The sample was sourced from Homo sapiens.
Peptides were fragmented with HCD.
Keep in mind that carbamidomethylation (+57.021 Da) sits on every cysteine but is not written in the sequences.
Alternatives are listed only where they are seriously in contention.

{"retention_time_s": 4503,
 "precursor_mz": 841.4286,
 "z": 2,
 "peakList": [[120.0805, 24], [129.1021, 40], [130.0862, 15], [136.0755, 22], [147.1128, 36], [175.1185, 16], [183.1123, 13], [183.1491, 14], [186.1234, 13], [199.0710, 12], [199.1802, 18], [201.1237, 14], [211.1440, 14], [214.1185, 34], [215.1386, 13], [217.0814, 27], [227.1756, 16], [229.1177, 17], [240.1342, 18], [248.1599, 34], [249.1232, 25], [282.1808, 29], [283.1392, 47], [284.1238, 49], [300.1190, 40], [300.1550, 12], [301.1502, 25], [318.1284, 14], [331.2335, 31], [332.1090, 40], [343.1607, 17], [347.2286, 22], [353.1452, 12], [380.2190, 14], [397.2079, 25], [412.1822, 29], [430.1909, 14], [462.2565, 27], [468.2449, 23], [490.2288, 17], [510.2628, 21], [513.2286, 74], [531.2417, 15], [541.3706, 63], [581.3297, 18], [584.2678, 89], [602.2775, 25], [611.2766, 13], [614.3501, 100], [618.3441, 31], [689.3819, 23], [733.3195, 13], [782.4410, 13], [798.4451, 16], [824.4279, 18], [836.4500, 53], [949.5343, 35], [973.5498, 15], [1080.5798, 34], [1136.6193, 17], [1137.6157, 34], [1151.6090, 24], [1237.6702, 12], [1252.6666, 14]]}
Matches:
1. [+43.0058]-GISETAMIFAGVDVTK (confidence 99%)
PTMs: carbamylation on the N-terminus | Explained intensity: 55% | Protein's organism: Homo sapiens
Identified fragments:
- 120.08: immonium F
- 129.10: y1-H2O
- 130.09: y1-NH3
- 147.11: y1
- 183.11: internal IS-H2O
- 186.12: a2
- 199.07: internal SE-H2O
- 201.12: internal IS
- 214.12: b2
- 217.08: internal SE
- 248.16: y2
- 283.14: b3-H2O
- 300.12: internal SET-H2O
- 301.15: b3
- 318.13: internal SET
- 343.16: internal AGVD
- 347.23: y3
- 412.18: b4-H2O
- 430.19: b4
- 462.26: y4
- 513.23: b5-H2O
- 531.24: b5
- 584.27: b6-H2O
- 602.28: b6
- 618.34: y6
- 689.38: y7
- 733.32: b7
- 836.45: y8
- 949.53: y9
- 1080.58: y10
- 1151.61: y11
- 1252.67: y12